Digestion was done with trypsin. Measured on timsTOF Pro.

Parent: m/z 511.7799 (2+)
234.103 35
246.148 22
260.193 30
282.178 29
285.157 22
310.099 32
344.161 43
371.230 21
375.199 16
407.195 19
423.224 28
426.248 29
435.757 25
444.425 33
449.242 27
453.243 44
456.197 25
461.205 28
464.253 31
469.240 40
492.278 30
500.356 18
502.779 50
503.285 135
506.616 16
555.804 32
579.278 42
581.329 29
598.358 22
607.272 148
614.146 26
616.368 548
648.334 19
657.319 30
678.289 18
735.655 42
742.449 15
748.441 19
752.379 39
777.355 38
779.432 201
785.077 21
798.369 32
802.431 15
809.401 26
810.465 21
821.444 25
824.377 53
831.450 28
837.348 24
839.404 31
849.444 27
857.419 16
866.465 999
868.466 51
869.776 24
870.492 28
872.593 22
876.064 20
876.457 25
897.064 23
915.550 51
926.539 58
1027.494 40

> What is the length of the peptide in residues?
9 residues in total.

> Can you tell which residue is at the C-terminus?
Lysine, i.e. K.

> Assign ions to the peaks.
y7 (866.465), y5 (616.368), y6 (779.432), y4 (503.285), p-H2O^2 (502.779), y7-NH3 (849.444), b8 (876.457), y5-H2O (598.358), y3-H2O (371.230), b4 (407.195)

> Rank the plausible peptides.
* GVSYLNEIK (99%)

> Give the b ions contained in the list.
b4 and b8.

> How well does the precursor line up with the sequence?
The calculated m/z equals 511.7795; accordingly, the error equals +0.8 ppm.

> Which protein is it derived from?
Translation elongation factor aEF-2 (L914_06126, W2JA82), residues 668 to 676; it is shared, with other genes numbering 2.

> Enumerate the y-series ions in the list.
y4, y5, y6 and y7.